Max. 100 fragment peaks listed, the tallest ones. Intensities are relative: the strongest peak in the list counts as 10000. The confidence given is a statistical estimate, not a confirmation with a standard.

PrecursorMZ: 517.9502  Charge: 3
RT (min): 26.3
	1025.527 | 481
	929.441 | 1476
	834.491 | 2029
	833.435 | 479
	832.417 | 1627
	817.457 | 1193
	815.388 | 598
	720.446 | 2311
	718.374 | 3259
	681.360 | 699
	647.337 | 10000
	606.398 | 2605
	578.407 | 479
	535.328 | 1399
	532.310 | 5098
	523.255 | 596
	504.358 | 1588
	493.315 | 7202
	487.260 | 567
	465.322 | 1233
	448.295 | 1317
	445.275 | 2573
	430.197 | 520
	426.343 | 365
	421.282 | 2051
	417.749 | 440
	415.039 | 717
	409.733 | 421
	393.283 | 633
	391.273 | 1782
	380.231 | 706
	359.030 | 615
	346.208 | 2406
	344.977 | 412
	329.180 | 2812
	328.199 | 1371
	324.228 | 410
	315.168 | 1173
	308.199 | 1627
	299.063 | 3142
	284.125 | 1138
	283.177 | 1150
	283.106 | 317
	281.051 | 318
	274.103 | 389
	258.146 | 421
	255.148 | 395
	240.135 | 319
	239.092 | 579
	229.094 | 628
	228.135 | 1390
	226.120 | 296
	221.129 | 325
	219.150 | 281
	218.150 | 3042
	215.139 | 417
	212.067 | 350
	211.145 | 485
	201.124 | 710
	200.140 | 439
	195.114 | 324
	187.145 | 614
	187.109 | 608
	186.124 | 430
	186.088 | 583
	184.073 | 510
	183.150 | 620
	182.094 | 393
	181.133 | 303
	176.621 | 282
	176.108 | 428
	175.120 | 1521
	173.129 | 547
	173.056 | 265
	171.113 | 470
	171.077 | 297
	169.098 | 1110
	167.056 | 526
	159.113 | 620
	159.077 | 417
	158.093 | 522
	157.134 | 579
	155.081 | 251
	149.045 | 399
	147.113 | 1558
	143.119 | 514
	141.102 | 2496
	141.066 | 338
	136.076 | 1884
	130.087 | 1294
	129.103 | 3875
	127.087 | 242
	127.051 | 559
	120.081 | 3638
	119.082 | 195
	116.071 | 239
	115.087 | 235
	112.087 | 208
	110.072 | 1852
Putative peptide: [Carbamidomethyl]-KPPLLNNADSVQAK (0.80) or K[Carbamidomethyl]PPLLNNADSVQAK (0.05)
The peaks do not settle the modification site.
Protein: Poly [ADP-ribose] polymerase 1 (PARP1, P09874)
Taxon: Homo sapiens
Neutral mass: 1550.829 Da
Labelled peaks for the leading candidate:
m/z 647.337: y6
m/z 493.315: b4
m/z 532.310: y5
m/z 129.103: y1-18
m/z 718.374: y7
m/z 218.150: y2
m/z 329.180: y3-17
m/z 606.398: b5
m/z 445.275: y4
m/z 346.208: y3
m/z 720.446: b6
m/z 421.282: PPLL internal
m/z 834.491: b7
m/z 308.199: PPL internal
m/z 832.417: y8
m/z 147.113: y1
m/z 929.441: y9-17
m/z 535.328: PPLLN internal
m/z 228.135: LN internal
m/z 328.199: y3-18
m/z 130.087: y1-17
m/z 465.322: a4
m/z 817.457: b7-17
m/z 315.168: y6-18^2
m/z 283.177: b2
m/z 169.098: SV-18 internal
m/z 201.124: y2-17
m/z 380.231: b3
m/z 229.094: NN internal
m/z 159.113: SV-28 internal
m/z 183.150: PL-28 internal
m/z 187.109: SV internal
m/z 815.388: y8-17
m/z 186.088: NA internal
m/z 158.093: NA-28 internal
m/z 430.197: DSVQ internal
m/z 211.145: PL internal
m/z 578.407: a5
m/z 417.749: b7^2
m/z 200.140: y2-18
m/z 186.124: b1
m/z 258.146: y5-17^2
m/z 324.228: PLL internal
m/z 274.103: ADS internal
m/z 195.114: PP internal

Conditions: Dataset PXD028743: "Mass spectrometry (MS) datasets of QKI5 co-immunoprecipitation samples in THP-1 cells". Sample origin: Homo sapiens. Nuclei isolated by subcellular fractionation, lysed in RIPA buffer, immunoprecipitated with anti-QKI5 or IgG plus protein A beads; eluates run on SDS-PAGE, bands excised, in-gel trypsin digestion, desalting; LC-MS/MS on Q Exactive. Recorded for this sample: strain: THP-1; material: nuclear lysate; treatment: anti-QKI5 immunoprecipitation. Proteins were subjected to digestion with trypsin. Fragment spectra were generated by HCD and measured on Q Exactive.